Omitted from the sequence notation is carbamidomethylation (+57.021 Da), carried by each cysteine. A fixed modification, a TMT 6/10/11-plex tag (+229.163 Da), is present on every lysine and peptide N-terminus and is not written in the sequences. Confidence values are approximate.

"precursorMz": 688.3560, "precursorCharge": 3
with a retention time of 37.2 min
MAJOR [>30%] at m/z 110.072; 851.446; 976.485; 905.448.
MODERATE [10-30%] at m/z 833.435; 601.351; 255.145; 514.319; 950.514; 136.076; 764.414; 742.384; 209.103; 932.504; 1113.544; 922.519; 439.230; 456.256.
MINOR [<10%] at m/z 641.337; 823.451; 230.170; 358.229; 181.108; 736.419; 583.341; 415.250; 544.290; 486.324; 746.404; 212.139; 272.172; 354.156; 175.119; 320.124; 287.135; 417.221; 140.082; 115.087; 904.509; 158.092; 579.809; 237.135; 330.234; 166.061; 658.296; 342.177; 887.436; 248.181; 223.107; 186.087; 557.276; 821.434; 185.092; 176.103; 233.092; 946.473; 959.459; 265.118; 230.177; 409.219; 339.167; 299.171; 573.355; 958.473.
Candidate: QGVSYSVHAYTGQPSPR (0.99)
Calculated mass: 2062.0435 Da
Precursor mass error: +1.3 ppm
Share of listed intensity explained: 92%
Bonds covered: 14 of 16
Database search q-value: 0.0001
Organism: Homo sapiens
Stretches of unproven order: G12-Q13, P14-S15
Fragment assignments:
imm H	110.072
imm Y	136.076
y1-NH3	158.092
y1	175.119
int. HA-CO	181.108
int. PS	185.092
int. GQ	186.087
int. HA	209.103
cleaved tag	230.170
int. VH	237.135
y2-NH3	255.145
int. YT	265.118
y2	272.172
int. TGQ	287.135
a1	330.234
y3-NH3	342.177
b1	358.229
b2	415.250
y4-NH3	439.230
y4	456.256
a3	486.324
b3	514.319
b8 2+	544.290
y10 2+	557.276
a4	573.355
b9 2+	579.809
b4-H2O	583.341
b4	601.351
y6	641.337
a5	736.419
y7	742.384
b5-H2O	746.404
b5	764.414
a6	823.451
b6-H2O	833.435
b6	851.446
y8-H2O	887.436
y8	905.448
a7	922.519
b7-H2O	932.504
b7	950.514
y9-H2O	958.473
y9-NH3	959.459
y9	976.485
y10	1113.544

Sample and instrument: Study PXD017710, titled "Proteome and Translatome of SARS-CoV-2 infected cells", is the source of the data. Species of origin: Homo sapiens. Experimental condition: run type: fraction series; material: cells; fraction: 8. Enzyme used for proteolysis: trypsin. MS2 spectra: HCD, acquired on Q Exactive HF.